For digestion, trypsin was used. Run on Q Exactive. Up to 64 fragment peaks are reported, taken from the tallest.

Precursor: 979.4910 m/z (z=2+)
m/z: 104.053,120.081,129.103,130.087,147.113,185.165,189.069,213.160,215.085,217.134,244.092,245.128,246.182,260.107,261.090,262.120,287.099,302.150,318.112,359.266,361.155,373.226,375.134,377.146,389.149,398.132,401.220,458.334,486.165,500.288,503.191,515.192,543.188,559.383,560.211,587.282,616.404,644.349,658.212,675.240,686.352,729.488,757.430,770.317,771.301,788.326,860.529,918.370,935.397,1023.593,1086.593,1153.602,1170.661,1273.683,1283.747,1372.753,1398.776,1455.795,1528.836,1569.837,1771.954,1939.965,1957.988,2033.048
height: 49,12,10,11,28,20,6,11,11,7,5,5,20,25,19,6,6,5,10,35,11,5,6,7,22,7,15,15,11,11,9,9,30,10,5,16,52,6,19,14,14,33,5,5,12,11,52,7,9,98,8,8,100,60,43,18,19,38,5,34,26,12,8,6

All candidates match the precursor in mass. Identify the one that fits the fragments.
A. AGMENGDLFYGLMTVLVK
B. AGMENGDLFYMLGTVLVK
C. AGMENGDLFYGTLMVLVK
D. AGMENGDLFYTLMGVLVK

B
The b and y ions that match come to 19 for A, 21 for B, 18 for C and 18 for D.

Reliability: 99%
Fragment matches: y10 1170.661 | y9 1023.593 | y6 616.404 | y8 860.529 | immonium M 104.053 | y11 1283.747 | y13 1455.795 | y3 359.266 | y14 1569.837 | y7 729.488 | b6-NH3 543.188 | y1 147.113 | b3 260.107 | b4 389.149 | y2 246.182 | int(VL-CO) 185.165 | y12 1398.776 | int(ME) 261.090 | b7-NH3 658.212 | y4 458.334 | b7 675.240 | immonium F 120.081 | b8-NH3 771.301 | int(VL) 213.160 | y1-NH3 130.087 | b8 788.326 | b5-NH3 486.165 | a4 361.155 | int(GME) 318.112 | y5 559.383 | y1-H2O 129.103 | b5 503.191 | b9 935.397 | p 1957.988 | b9-NH3 918.370 | int(NGD) 287.099 | int(GM) 189.069 | int(MEN) 375.134 | int(EN) 244.092 | b6 560.211 | b8-H2O 770.317